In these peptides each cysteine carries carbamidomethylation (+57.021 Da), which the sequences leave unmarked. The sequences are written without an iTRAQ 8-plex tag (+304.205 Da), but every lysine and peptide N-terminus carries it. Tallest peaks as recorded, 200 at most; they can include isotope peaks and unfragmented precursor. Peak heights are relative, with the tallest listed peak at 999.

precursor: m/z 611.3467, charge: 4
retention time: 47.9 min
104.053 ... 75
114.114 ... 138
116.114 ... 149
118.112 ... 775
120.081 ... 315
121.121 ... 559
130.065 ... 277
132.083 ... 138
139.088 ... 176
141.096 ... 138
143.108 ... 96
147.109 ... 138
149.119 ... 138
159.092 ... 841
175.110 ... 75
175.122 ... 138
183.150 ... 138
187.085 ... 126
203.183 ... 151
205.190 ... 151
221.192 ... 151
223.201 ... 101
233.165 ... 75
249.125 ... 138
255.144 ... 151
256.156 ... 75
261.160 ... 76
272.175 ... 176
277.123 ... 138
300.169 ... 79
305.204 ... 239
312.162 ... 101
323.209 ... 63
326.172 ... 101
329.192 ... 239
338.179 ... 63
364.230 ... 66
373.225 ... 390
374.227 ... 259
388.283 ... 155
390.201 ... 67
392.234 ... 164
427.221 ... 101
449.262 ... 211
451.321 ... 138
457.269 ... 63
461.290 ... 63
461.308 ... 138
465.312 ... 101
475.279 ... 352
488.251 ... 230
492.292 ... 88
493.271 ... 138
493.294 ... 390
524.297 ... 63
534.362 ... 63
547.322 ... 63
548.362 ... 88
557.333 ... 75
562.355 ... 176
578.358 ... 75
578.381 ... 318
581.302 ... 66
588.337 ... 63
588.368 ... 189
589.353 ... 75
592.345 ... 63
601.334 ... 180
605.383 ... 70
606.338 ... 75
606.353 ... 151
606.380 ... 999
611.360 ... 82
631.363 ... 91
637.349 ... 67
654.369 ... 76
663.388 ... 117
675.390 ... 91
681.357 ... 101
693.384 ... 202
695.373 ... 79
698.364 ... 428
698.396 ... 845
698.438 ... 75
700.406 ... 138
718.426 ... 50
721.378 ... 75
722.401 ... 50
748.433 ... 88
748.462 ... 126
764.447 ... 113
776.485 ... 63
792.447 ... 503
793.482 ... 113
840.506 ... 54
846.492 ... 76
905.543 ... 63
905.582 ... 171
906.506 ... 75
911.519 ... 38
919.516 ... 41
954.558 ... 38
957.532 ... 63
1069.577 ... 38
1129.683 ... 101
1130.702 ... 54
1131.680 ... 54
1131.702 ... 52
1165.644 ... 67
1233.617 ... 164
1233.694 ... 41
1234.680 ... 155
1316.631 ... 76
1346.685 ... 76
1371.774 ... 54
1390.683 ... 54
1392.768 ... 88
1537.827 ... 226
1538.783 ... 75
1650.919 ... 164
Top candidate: STLWLFEMKPLDTPR
P(correct): 0.99
Modified residues: only the fixed ones
Bond coverage: 12 of 14
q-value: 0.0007
Protein match: Xin actin binding repeat containing 1 (XIRP1, A0ABI7WV60)
Order taken from the database: S1-T2, F6-E7
Peaks accounted for:
mz,ion
104.053,immonium M
114.114,reporter ion
116.114,reporter ion
118.112,reporter ion
121.121,reporter ion
159.092,immonium W
175.122,y1
233.165,internal LF-CO
255.144,y2-NH3
261.160,internal LF
272.175,y2
326.172,internal PLD
373.225,y3
390.201,internal LFE
427.221,internal PLDT
475.279,b2-H2O
488.251,y4
493.294,b2
557.333,y7-NH3^2
578.381,a3
588.368,b3-H2O
601.334,y5
606.380,b3
631.363,y8^2
681.357,y6-NH3
698.396,y6
792.447,b4
905.543,b5
1130.702,y7
1131.702,y7 13C
1537.827,y10
1650.919,y11

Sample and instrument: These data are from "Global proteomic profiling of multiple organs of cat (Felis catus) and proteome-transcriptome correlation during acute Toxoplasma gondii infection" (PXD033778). Species of origin: Felis catus. Sample conditions: time: 7 days post-infection. Digest: trypsin. Instrument = TripleTOF 5600.